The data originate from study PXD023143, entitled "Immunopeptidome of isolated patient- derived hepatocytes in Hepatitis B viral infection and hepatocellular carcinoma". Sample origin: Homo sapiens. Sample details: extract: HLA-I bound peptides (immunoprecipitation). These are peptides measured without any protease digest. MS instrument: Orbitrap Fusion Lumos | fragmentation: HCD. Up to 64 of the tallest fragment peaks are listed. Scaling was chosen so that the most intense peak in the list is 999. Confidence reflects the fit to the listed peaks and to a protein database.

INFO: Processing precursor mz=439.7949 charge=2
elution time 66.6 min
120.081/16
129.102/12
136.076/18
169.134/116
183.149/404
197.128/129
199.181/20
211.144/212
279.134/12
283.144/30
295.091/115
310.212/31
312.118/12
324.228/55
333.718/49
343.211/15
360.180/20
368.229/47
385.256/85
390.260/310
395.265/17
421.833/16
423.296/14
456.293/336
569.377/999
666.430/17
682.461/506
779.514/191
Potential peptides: {"VPILAPRI": "99%"}
Modified residues: none; Molecular formula: C42H75N11O9; Precursor mass error: +0.4 ppm; From protein: ADP-ribosylation factor-like protein 6-interacting protein 1 (ARL6IP1, Q15041); Location: 84-91; Neutral mass: 877.575 Da
Fragment annotation:
a_2 169.134
internal-PI-CO 183.149
b_2 197.128
internal-PI 211.144
b_3 310.212
internal-PIL 324.228
y_3-NH3 368.229
y_3 385.256
y_7(2+) 390.260
internal-PILA 395.265
b_4 423.296
y_4 456.293
y_5 569.377
y_6 682.461
y_7 779.514